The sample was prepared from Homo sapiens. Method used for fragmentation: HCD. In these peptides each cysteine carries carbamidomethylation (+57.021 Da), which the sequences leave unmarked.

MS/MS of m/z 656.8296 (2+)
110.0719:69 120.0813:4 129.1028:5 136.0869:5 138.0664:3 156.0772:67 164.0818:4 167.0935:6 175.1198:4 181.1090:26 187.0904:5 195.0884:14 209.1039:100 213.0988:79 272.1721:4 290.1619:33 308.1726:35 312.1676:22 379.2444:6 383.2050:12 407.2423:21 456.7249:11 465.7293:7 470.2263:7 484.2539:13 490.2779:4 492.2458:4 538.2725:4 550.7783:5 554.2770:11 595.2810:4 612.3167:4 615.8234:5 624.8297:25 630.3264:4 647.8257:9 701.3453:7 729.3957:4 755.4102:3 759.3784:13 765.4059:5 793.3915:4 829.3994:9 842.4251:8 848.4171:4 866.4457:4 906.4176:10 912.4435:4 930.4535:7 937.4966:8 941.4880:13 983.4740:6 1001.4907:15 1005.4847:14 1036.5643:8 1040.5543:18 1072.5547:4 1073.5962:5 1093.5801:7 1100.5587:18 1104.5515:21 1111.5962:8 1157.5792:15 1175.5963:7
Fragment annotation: 110.0719 is H immonium, 120.0813 is F immonium, 138.0664 is y1-H2O, 156.0772 is y1, 181.1090 is a2, 195.0884 is y2-H2O, 209.1039 is b2, 213.0988 is y2, 290.1619 is b3-H2O, 308.1726 is b3, 312.1676 is y3, 379.2444 is a4, 383.2050 is y4, 407.2423 is b4, 456.7249 is b8-H2O²⁺, 465.7293 is b8²⁺, 484.2539 is y5, 490.2779 is b5-CH4SO, 492.2458 is b9-H2O²⁺, 550.7783 is b10²⁺, 554.2770 is b5, 595.2810 is y6-NH3, 612.3167 is y6, 624.8297 is prec-CH4SO²⁺, 647.8257 is prec-H2O²⁺, 701.3453 is b6, 759.3784 is y7, 765.4059 is b7-CH4SO, 829.3994 is b7, 906.4176 is y8, 912.4435 is b8-H2O, 930.4535 is b8, 937.4966 is b9-CH4SO, 941.4880 is y9-CH4SO, 983.4740 is b9-H2O, 1001.4907 is b9, 1005.4847 is y9, 1036.5643 is b10-CH4SO, 1040.5543 is y10-CH4SO, 1093.5801 is b11-CH4SO, 1100.5587 is b10, 1104.5515 is y10, 1111.5962 is y11-CH4SO, 1157.5792 is b11, 1175.5963 is y11
Peptide: HAVVM[+15.9949]FQTAVGH
Reliability: 0.99
Mods: oxidation on M5
Mass error: +4.0 ppm
Intensity explained: 90%
Cleavages seen: 11 of 11
From protein: Lysosome-associated membrane glycoprotein 3 (LAMP3, Q9UQV4)
Location: 324-335
Organism: Homo sapiens